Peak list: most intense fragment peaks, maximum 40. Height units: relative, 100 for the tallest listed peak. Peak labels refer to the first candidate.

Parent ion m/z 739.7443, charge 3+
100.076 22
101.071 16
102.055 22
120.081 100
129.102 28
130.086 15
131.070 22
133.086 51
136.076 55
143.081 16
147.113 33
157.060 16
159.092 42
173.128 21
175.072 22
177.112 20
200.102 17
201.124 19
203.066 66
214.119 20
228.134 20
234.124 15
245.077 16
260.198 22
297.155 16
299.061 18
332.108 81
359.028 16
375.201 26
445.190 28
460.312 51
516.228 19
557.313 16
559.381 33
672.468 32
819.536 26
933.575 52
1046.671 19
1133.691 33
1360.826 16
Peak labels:
101.071 → imm. Q
102.055 → imm. E
120.081 → imm. F
129.102 → y1-H2O
130.086 → y1-NH3
147.113 → y1
173.128 → int(LS-CO)
175.072 → a2
200.102 → int(AQ)
201.124 → int(LS)
203.066 → b2
214.119 → int(NV)
228.134 → int(NL)
245.077 → int(DE)
260.198 → y2
332.108 → b3
375.201 → int(INF)
445.190 → b4
460.312 → y4
516.228 → b5
559.381 → y5
672.468 → y6
819.536 → y7
933.575 → y8
1046.671 → y9
1133.691 → y10
1360.826 → y12
Peptide call: SDELAQNVNLSINFLVSLLK
Est. probability: 0.99
Mods: none; Chemical formula: C99H165N25O32; Calculated monoisotopic mass: 2216.2052 Da; Precursor mass error: +2.6 ppm; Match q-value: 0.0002; Source protein: Large ribosomal subunit protein uL1 (RpL10Ab, Q9VTP4); Position in protein: 176-195; Residues the ladder does not order: S1-D2, Q6-V8, N9-L10, S17-L18

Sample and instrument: The sample comes from Drosophila melanogaster. Proteins were proteolysed with trypsin. Spectra were recorded on Q Exactive using HCD fragmentation.